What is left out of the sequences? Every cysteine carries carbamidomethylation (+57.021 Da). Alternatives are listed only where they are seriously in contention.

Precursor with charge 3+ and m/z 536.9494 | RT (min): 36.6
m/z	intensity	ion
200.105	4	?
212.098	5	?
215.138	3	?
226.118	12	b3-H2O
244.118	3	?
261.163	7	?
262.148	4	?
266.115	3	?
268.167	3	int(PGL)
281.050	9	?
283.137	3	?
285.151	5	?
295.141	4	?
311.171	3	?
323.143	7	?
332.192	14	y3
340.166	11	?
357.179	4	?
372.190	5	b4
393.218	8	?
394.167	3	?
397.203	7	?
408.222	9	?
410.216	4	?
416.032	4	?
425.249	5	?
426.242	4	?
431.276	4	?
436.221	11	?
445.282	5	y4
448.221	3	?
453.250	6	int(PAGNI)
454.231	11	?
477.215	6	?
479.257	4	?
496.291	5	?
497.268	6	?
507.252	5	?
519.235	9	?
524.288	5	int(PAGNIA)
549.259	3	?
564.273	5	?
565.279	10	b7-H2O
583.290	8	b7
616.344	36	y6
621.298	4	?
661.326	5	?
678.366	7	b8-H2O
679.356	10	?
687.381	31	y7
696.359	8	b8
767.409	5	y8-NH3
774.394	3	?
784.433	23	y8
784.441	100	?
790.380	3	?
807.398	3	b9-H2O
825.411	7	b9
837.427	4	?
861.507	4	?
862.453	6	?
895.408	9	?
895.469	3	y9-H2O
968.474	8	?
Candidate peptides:
* ATAQGPGLEPAGNIANK, probability 0.99
PTMs: none; Formula: C68H113N21O24; Monoisotopic mass: 1607.8267 Da; Mass error: -0.2 ppm; Explained intensity: 36%; Bond coverage: 8 of 16; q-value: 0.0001

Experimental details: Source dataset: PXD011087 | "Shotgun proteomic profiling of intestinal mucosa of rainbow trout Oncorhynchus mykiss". The sample analysed here came from Oncorhynchus mykiss. Conditions of this sample: material: posterior intestinal mucosa; treatment: mock exposure (sterile tryptic soya broth); time: 3 days post exposure; extract: FASP tryptic digest. Cleaved with trypsin. Tandem mass spectra were obtained on TripleTOF 5600.